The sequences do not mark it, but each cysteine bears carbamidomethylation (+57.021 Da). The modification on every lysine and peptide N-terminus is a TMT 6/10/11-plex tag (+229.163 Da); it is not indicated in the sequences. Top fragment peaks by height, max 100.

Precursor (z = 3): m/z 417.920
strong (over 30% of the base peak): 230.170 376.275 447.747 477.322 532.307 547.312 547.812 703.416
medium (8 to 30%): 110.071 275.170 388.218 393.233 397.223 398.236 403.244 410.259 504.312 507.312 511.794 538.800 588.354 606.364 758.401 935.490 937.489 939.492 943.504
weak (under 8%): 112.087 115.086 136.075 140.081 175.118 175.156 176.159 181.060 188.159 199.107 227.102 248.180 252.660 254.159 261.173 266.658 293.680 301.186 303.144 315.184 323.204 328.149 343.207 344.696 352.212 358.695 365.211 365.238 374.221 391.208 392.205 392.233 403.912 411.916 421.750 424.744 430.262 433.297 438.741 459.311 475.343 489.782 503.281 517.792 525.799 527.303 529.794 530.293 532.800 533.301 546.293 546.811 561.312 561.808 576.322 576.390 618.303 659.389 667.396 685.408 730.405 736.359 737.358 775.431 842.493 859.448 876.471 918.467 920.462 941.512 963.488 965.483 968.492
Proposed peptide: YGVNNVK
Reliability: possible
Alternatives: YGVNGVGK - unlikely
Assigned peaks, assuming the first: {"y1": 376.275, "y2": 475.343, "y6 2+": 430.262, "b1": 393.233, "b6": 876.471, "y4-H2O": 685.408, "y6-NH3": 842.493, "y6-NH3 2+": 421.750, "b6-NH3": 859.448, "a1": 365.238, "precursor-H2O 3+": 411.916, "immonium Y": 136.075, "cleaved tag": 230.170}

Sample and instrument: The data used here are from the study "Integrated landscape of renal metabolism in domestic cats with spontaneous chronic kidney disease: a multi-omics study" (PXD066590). The specimen is from Felis catus. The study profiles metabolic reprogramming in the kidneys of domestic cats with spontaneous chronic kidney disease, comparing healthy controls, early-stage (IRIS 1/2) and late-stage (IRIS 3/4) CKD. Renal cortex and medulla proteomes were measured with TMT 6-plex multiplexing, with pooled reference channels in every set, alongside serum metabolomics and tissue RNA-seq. Sample conditions: material: kidney cortex. Protein cleavage by trypsin. For these measurements the instrument was Orbitrap Fusion Lumos.